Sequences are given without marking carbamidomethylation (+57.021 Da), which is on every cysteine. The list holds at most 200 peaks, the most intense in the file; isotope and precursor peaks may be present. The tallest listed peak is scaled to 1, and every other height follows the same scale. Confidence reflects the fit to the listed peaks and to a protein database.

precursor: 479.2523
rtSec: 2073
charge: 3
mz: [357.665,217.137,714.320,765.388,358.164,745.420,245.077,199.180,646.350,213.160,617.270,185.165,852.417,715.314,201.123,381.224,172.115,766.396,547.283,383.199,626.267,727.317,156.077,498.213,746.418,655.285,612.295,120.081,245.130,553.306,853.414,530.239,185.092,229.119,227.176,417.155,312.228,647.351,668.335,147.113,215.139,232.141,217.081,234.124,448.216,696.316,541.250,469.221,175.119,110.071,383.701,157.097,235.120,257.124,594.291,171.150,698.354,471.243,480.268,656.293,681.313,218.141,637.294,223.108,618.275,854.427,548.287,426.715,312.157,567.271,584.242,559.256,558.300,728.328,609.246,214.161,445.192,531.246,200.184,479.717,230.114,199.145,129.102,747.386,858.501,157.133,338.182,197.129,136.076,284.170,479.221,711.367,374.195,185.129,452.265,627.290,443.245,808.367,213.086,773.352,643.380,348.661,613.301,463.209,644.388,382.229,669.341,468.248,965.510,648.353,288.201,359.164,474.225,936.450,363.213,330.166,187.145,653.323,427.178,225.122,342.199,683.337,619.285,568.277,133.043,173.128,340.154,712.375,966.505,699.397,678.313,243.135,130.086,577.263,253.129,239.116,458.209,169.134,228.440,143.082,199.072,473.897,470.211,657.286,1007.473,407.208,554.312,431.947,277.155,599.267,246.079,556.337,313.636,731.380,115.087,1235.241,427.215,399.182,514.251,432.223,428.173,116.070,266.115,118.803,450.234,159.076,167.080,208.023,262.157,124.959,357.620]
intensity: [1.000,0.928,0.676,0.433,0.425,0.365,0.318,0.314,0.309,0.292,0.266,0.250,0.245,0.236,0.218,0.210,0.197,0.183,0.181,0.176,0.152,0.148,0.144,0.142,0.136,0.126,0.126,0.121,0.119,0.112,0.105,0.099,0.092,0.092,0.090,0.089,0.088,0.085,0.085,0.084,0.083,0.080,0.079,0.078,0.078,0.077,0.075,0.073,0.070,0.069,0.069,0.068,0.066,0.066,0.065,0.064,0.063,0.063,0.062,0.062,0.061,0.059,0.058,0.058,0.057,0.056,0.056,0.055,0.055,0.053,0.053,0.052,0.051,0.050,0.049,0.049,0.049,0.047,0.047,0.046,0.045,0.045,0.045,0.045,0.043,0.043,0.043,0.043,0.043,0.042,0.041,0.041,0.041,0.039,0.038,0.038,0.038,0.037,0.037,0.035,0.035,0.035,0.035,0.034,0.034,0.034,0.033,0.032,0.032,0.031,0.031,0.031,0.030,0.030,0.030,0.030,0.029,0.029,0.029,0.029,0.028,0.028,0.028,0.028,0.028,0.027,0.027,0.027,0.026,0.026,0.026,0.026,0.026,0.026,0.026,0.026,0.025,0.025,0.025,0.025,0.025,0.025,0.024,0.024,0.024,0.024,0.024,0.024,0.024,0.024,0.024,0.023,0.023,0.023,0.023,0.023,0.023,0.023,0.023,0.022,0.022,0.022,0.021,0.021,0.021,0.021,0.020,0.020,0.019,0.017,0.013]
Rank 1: LLDELSPDTAPHK
Probability correct: 99%
Modified residues: none; Formula: C63H102N16O22; Calculated mass: 1434.7355 Da; Error: -0.3 ppm; Matched intensity: 20%; Observed mass: 1434.735 Da; Residues whose order the peaks leave open: none
Fragment ions:
| m/z | ion |
|---|---|
| 110.071 | Imm-H |
| 129.102 | y1-H2O |
| 130.086 | y1-NH3 |
| 147.113 | y1 |
| 199.180 | a2 |
| 200.184 | a2 M+1 |
| 227.176 | b2 |
| 277.155 | y5++ |
| 284.170 | y2 |
| 342.199 | b3 |
| 363.213 | y3-H2O |
| 374.195 | y7-H2O++ |
| 381.224 | y3 |
| 382.229 | y3 M+1 |
| 383.199 | y7++ |
| 383.701 | y7++ M+1 |
| 426.715 | y8++ |
| 427.215 | y8++ M+1 |
| 452.265 | y4 |
| 471.243 | b4 |
| 553.306 | y5 |
| 554.312 | y5 M+1 |
| 653.323 | y12-NH3++ |
| 668.335 | y6 |
| 669.341 | y6 M+1 |
| 747.386 | y7-H2O |
| 765.388 | y7 |
| 766.396 | y7 M+1 |
| 852.417 | y8 |
| 853.414 | y8 M+1 |
| 965.510 | y9 |
| 966.505 | y9 M+1 |

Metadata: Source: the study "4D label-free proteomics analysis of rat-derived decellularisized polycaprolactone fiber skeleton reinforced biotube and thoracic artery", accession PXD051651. This sample is of Rattus norvegicus origin. Experimental condition: material: decellularized polycaprolactone fiber reinforced biotube. Proteolysis was carried out with trypsin. The measurements used Orbitrap Fusion as the mass spectrometer and HCD for fragmentation.